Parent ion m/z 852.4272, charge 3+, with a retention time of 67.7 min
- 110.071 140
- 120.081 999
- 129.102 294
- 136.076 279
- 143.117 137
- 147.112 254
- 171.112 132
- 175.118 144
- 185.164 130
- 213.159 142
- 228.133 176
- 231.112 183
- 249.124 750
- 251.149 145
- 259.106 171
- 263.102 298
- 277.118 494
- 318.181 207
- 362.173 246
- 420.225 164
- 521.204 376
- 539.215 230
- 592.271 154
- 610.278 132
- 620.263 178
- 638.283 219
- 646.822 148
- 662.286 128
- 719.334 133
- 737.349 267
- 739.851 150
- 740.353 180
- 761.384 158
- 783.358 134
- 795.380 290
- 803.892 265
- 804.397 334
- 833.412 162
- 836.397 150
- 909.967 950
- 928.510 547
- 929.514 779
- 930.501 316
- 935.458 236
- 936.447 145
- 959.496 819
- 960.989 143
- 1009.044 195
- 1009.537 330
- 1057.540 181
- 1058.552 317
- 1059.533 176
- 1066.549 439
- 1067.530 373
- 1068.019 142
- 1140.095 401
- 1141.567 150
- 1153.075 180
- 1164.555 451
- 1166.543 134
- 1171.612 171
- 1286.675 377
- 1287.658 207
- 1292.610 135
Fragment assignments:
y1 +K	147.112
y3 +C(cam)I	420.225
y6 +FTD	783.358
y9 +PHF	1164.555
y10++ +K	646.822
y12++ +AD	739.851
y13++ +Q	803.892
y15++ +IV	909.967
y16++ +V	959.496
y17++ +V	1009.044
y18++ +D	1066.549
y19++ +F	1140.095
b2 +EF	277.118
b4 +FD	539.215
b5 +V	638.283
b6 +V	737.349
y1-H2O	129.102
y13-NH3++	795.380
y18-H2O++	1057.540
b2-H2O	259.106
b4-H2O	521.204
b5-H2O	620.263
b6-H2O	719.334
b9-H2O	1059.533
a2	249.124
int(VI-CO)	185.164
int(VI)	213.159
int(VQ)	228.133
int(FD)	263.102
int(FDV)	362.173
Imm-H	110.071
Imm-F	120.081
y12++ iso1	740.353
y13++ iso1	804.397
y17++ iso1	1009.537
Top candidate: EFFDVVIVQADKPHFFTDC(cam)IK [99%]
Modifications: carbamidomethylation on C19 | Monoisotopic mass: 2554.2566 Da | Precursor mass error: +1.2 ppm | Bonds covered: 12 of 20 | Order taken from the database: E1-F2, I7-V8, A10-D11, P13-F15, F16-D18, C19-I20

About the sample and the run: The sample was prepared from Scophthalmus maximus. Recorded for this sample: material: liver lipid droplets; time: 48 hours post-injection; treatment: PBS injection (control). Enzymatic digestion was performed using trypsin. Run on Q Exactive HF, fragmented with HCD.